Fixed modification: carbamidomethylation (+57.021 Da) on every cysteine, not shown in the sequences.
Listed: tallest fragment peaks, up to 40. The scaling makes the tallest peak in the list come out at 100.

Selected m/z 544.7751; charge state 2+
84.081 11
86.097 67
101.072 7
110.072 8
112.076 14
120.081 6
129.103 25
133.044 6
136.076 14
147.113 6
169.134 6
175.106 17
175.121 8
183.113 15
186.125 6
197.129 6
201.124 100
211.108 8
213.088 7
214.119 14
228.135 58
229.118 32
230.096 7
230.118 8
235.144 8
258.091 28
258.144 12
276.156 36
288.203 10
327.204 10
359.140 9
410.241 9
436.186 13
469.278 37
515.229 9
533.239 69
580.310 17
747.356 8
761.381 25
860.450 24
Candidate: INVTQPCT(fo)K
Probability correct: 0.80
Also possible: INVTQPCTK(fo) (prob. 0.10)
Same sequence; the site is what is uncertain.
Protein's organism: Sordaria macrospora
Peaks accounted for (top candidate): 533.239 [y(4)]; 86.097 [L/I immonium]; 228.135 [b(2)]; 276.156 [y(2)]; 129.103 [y(1)-18]; 436.186 [y(3)]; 258.144 [y(2)-18]; 84.081 [K-17 immonium]; 327.204 [b(3)]; 410.241 [b(4)-18]; 515.229 [y(4)-18]; 211.108 [b(2)-17]; 101.072 [Q immonium]; 147.113 [y(1)]; 133.044 [C(cam) immonium]

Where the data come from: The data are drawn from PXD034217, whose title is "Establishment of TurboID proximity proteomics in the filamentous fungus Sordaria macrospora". The origin of the sample is Sordaria macrospora. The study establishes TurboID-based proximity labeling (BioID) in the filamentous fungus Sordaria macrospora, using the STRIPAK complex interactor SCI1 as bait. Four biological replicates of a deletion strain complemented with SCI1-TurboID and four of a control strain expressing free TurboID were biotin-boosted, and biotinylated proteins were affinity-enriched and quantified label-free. Mycelium ground in liquid nitrogen, lysed, SDS-denatured; biotinylated proteins enriched on Strep-Tactin Sepharose, short SDS-PAGE, in-gel trypsin digest, C18 StageTips; nanoLC C18 50 cm, Q Exactive HF, HCD, label-free quantification (MaxQuant). Conditions of this sample: material: mycelium; medium: Sordaria Westergaard's medium with 50 nM biotin and 40 mg/L arginine; time: 4 days growth; treatment: biotin boost 10 µM, 30 min; extract: biotin affinity purification (Strep-Tactin). The protease used was trypsin. Note that the instrument was Q Exactive HF. Multiply charged fragments may be listed at their singly charged m/z, since the data were charge-deconvoluted.